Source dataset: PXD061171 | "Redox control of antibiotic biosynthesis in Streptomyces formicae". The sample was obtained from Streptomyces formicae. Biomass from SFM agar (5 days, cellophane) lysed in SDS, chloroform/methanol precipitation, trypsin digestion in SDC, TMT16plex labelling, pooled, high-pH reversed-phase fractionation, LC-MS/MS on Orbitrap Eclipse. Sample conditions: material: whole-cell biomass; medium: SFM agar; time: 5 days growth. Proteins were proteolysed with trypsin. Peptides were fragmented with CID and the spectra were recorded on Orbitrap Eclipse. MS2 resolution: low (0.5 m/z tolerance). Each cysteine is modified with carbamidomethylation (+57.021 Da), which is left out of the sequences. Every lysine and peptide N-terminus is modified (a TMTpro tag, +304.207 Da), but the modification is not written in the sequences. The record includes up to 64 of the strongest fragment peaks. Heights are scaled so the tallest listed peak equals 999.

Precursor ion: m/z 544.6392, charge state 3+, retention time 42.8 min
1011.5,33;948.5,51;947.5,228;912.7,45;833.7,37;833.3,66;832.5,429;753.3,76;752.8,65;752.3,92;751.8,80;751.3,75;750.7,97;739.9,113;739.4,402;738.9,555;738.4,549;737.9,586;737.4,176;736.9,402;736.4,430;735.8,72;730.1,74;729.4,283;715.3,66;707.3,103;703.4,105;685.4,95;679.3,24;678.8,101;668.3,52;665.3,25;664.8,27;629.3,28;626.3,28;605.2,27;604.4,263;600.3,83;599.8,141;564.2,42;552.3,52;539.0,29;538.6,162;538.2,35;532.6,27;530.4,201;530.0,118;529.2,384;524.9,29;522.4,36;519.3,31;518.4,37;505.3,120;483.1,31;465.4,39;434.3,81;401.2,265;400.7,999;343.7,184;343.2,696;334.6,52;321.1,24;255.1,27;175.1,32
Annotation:
175.1	y1
343.2	y6^2
400.7	y7^2
434.3	b1
505.3	b2
529.2	y5
538.6	parent-18^3
552.3	b7^2
564.2	y10^2
599.8	y11^2
604.4	b3
605.2	b3 isotope
629.3	b9^2
678.8	b10^2
685.4	y6
703.4	b4
729.4	b11^2
832.5	b5
833.3	b5 isotope
947.5	b6
948.5	b6 isotope
1011.5	y9-17
Assignment: EAVVEDRPGVTR
Confidence: 0.99
Chemical formula: C63[13C]7H119N19[15N]2O23
Calculated mass: 1630.8963 Da
Share of listed intensity explained: 45%
Backbone bonds with an ion: 10 of 11
Protein match: GTPase Der (der, A0A291Q5A9)
Residues: 79-90
Residues whose order the peaks leave open: P8-G9